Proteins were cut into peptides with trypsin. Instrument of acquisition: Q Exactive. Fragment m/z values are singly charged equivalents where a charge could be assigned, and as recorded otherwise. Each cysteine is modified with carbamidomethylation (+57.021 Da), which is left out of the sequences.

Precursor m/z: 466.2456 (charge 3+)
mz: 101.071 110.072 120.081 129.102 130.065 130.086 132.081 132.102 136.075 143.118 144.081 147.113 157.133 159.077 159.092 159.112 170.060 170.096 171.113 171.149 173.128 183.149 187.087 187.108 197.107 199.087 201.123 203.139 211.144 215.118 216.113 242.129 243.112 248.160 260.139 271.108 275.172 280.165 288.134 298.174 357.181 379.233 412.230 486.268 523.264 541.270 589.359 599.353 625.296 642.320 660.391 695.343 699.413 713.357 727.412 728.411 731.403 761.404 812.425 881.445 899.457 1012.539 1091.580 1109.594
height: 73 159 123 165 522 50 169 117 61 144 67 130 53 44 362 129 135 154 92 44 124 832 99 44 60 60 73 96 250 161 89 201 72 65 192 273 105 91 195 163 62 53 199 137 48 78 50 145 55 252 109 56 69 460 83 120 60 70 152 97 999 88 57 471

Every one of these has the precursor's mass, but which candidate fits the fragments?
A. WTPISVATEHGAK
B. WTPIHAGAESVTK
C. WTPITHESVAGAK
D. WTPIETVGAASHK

The answer is A. Matched fragment ions of the b and y series: 12 for A, 6 for B, 6 for C and 5 for D.

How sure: 99%
Interpreted peaks: 110.072 (H immonium) | 129.102 (y1-H2O) | 130.086 (y1-NH3) | 143.118 (VA-CO internal) | 147.113 (y1) | 159.092 (W immonium) | 159.112 (SV-CO internal) | 171.113 (VA internal) | 183.149 (PI-CO internal) | 187.108 (SV internal) | 201.123 (y2-NH3) | 211.144 (PI internal) | 260.139 (a2) | 275.172 (y3) | 280.165 (PIS-H2O internal) | 288.134 (b2) | 298.174 (PIS internal) | 357.181 (y7^2+) | 412.230 (y4) | 523.264 (y5-H2O) | 541.270 (y5) | 625.296 (y6-NH3) | 642.320 (y6) | 695.343 (y7-H2O) | 713.357 (y7) | 812.425 (y8) | 881.445 (y9-H2O) | 899.457 (y9) | 1012.539 (y10) | 1091.580 (y11-H2O) | 1109.594 (y11)